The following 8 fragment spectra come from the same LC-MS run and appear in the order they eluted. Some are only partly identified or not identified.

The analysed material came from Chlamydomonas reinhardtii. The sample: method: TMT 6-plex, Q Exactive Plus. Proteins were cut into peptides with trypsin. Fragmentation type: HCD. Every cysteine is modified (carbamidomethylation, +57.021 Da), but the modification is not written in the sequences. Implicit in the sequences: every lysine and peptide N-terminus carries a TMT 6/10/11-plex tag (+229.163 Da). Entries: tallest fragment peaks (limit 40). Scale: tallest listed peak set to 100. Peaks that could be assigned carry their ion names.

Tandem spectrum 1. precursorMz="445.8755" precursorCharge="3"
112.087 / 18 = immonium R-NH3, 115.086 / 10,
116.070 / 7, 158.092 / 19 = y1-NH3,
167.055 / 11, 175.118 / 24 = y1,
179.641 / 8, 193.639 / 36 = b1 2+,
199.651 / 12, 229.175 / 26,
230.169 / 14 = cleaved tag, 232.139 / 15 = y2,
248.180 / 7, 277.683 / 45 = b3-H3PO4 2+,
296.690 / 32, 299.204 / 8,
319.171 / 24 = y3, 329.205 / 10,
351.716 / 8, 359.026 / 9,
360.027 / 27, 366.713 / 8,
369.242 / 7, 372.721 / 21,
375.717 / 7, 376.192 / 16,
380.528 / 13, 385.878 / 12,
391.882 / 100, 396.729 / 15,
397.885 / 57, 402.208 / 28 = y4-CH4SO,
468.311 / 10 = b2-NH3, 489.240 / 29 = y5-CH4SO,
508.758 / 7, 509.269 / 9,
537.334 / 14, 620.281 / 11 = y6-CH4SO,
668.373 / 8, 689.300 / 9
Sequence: RVS(ph)MSM(ox)SGR [65%] or RVS(ph)M(ox)SMSGR [30%]

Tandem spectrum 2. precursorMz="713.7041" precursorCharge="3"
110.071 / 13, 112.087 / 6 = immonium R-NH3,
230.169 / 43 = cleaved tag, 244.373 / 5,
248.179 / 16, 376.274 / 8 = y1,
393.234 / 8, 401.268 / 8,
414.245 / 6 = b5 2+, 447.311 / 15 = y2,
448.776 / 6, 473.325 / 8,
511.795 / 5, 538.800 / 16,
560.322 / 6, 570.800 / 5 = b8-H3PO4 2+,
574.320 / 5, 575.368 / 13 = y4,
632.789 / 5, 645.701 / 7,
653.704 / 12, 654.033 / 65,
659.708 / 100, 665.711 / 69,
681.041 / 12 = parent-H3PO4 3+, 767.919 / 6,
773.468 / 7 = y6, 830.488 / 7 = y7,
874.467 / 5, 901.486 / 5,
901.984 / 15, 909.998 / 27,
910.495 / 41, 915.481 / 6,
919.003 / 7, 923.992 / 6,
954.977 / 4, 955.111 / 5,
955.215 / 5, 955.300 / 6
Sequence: GRPMRPM(ox)S(ph)AGPTGAAK [80%] or GRPM(ox)RPMS(ph)AGPTGAAK [5%]

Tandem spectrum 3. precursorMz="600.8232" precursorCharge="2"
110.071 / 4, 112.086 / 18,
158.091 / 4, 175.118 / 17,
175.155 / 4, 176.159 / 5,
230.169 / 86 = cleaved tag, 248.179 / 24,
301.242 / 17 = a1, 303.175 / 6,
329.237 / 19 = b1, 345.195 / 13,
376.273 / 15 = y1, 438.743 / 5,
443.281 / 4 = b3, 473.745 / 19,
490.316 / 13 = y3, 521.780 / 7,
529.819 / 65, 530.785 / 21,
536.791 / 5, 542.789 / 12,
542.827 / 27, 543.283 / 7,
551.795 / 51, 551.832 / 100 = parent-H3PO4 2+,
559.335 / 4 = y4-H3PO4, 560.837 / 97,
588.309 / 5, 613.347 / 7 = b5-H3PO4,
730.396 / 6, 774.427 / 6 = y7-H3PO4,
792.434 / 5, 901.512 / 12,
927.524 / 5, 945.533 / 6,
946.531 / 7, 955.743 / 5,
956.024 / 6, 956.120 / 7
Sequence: VGGTS(ph)GGK [85%] or VGGT(ph)SGGK [10%]

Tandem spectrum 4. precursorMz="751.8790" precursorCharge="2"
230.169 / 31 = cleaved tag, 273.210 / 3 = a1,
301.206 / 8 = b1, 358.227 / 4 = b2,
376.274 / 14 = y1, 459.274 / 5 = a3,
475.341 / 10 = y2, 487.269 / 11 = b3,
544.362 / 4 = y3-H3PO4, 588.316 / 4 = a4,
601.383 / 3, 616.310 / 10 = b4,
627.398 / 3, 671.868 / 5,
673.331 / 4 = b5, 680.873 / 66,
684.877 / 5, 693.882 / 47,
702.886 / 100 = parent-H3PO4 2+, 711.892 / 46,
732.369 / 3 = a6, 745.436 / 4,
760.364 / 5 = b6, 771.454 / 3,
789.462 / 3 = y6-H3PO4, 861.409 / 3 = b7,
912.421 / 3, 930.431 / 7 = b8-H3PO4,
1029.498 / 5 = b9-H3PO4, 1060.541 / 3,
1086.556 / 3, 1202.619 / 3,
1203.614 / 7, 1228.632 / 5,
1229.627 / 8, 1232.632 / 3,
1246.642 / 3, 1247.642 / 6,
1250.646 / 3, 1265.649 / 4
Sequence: AGEEGSTS(ph)VK [98%]

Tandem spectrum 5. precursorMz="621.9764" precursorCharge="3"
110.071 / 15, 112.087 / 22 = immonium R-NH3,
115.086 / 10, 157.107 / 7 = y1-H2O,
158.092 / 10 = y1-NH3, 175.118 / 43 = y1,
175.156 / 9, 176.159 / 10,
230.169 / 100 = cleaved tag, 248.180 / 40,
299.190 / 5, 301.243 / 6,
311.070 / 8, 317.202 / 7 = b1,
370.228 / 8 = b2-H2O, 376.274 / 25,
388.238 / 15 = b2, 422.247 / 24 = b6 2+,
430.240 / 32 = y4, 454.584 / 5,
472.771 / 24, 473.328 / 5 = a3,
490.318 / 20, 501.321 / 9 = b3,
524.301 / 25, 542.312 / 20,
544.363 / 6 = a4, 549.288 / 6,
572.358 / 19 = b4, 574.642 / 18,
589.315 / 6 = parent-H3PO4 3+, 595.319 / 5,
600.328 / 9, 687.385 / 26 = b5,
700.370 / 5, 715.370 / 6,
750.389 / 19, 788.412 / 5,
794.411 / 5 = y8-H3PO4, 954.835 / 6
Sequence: SALADREPPTS(ph)PSAR [80%] or SALADREPPT(ph)SPSAR [15%]

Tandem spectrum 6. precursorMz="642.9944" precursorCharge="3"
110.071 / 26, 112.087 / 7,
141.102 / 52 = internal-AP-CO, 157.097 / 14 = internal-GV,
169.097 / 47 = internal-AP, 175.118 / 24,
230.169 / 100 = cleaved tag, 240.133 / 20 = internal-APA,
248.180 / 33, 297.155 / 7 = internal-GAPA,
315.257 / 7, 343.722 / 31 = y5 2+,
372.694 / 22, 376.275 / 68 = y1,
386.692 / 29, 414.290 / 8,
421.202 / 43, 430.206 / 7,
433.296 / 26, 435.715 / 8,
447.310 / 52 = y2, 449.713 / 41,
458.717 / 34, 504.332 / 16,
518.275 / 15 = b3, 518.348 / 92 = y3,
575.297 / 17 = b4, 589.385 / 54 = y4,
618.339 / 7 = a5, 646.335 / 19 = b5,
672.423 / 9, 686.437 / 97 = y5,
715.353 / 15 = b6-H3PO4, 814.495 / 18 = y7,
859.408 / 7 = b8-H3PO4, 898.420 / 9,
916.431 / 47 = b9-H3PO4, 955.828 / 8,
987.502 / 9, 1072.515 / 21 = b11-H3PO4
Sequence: NSSGAS(ph)GSGVGAPAAAK [95%]

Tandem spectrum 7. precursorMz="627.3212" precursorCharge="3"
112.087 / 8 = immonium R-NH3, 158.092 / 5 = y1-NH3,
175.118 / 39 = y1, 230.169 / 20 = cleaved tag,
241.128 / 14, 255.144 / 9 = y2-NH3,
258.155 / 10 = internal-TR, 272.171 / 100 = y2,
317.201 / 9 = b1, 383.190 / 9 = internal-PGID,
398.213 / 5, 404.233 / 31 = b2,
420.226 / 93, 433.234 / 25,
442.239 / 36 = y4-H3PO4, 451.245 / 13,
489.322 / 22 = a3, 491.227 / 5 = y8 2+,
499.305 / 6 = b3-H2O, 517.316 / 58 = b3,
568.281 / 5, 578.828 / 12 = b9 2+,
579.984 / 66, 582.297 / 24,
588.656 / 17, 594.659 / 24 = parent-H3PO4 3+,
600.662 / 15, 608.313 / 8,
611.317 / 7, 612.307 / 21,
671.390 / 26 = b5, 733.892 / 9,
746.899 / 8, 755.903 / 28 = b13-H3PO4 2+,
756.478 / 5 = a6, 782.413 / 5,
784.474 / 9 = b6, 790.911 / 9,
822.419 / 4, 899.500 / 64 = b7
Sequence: SSLPGIDTRPSTS(ph)PR [65%] or SSLPGIDTRPS(ph)TSPR [30%]

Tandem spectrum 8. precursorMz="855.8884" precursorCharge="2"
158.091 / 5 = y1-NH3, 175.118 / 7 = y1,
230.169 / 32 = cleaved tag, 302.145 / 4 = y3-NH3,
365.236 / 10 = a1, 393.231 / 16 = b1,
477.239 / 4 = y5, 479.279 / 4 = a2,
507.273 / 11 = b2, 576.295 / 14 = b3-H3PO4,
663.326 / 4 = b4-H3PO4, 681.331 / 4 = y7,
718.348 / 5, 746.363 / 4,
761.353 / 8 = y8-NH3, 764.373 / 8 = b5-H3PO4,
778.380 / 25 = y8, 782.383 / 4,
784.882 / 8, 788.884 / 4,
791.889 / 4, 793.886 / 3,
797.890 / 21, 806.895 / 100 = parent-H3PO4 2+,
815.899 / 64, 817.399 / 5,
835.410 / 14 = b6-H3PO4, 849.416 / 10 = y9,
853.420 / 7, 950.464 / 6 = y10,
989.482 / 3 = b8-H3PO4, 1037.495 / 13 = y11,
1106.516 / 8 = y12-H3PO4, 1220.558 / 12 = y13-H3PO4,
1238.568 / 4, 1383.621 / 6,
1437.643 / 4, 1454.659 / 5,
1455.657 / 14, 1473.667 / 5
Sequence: YNS(ph)STAPGFGTSGR [98%]